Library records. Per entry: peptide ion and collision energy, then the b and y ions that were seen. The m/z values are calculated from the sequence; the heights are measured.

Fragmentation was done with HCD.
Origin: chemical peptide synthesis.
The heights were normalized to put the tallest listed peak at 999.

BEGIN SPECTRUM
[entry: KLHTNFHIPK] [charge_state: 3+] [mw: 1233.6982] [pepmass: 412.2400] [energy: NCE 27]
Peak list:
mz 147.113, ab 320, assignment y1
mz 242.186, ab 60, assignment b2
mz 244.166, ab 999, assignment y2
mz 247.658, ab 90, assignment y4 2+
mz 297.672, ab 30, assignment b5 2+
mz 321.192, ab 30, assignment y5 2+
mz 357.250, ab 150, assignment y3
mz 379.245, ab 70, assignment b3
mz 428.737, ab 80, assignment y7 2+
mz 439.735, ab 340, assignment b7 2+
mz 494.309, ab 80, assignment y4
mz 496.277, ab 230, assignment b8 2+
mz 497.267, ab 410, assignment y8 2+
mz 544.804, ab 140, assignment b9 2+
mz 553.809, ab 340, assignment y9 2+
mz 594.336, ab 230, assignment b5
mz 641.377, ab 50, assignment y5
mz 741.404, ab 70, assignment b6
mz 755.420, ab 50, assignment y6
mz 856.468, ab 110, assignment y7
mz 878.463, ab 110, assignment b7
END SPECTRUM

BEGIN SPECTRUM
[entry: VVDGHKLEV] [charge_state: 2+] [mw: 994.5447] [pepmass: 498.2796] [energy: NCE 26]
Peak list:
mz 118.086, ab 70, assignment y1
mz 199.144, ab 370, assignment b2
mz 247.129, ab 30, assignment y2
mz 314.171, ab 90, assignment b3
mz 399.211, ab 390, assignment y7 2+
mz 439.740, ab 270, assignment b8 2+
mz 448.745, ab 490, assignment y8 2+
mz 488.308, ab 90, assignment y4
mz 508.251, ab 30, assignment b5
mz 625.367, ab 80, assignment y5
mz 636.346, ab 50, assignment b6
mz 682.388, ab 150, assignment y6
mz 749.430, ab 90, assignment b7
mz 797.415, ab 999, assignment y7
mz 878.473, ab 110, assignment b8
mz 896.484, ab 140, assignment y8
END SPECTRUM

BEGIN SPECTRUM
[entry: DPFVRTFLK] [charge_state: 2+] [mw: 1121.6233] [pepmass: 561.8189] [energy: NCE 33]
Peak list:
mz 147.113, ab 929, assignment y1
mz 213.087, ab 250, assignment b2
mz 260.197, ab 280, assignment y2
mz 308.166, ab 20, assignment b5 2+
mz 358.690, ab 70, assignment b6 2+
mz 360.155, ab 160, assignment b3
mz 407.265, ab 50, assignment y3
mz 432.224, ab 30, assignment b7 2+
mz 455.779, ab 80, assignment y7 2+
mz 504.305, ab 999, assignment y8 2+
mz 508.313, ab 70, assignment y4
END SPECTRUM

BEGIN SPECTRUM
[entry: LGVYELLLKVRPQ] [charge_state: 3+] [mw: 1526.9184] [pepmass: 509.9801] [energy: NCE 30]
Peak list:
mz 171.113, ab 190, assignment b2
mz 244.129, ab 120, assignment y2
mz 270.181, ab 50, assignment b3
mz 314.200, ab 20, assignment y5 2+
mz 370.742, ab 30, assignment y6 2+
mz 400.230, ab 120, assignment y3
mz 427.285, ab 50, assignment y7 2+
mz 483.827, ab 160, assignment y8 2+
mz 499.299, ab 210, assignment y4
mz 548.348, ab 190, assignment y9 2+
mz 562.287, ab 60, assignment b5
mz 627.394, ab 250, assignment y5
mz 629.880, ab 729, assignment y10 2+
mz 675.371, ab 60, assignment b6
mz 679.414, ab 310, assignment y11 2+
mz 707.924, ab 999, assignment y12 2+
mz 740.478, ab 240, assignment y6
mz 788.455, ab 20, assignment b7
mz 853.562, ab 130, assignment y7
mz 966.646, ab 50, assignment y8
mz 1095.688, ab 30, assignment y9
END SPECTRUM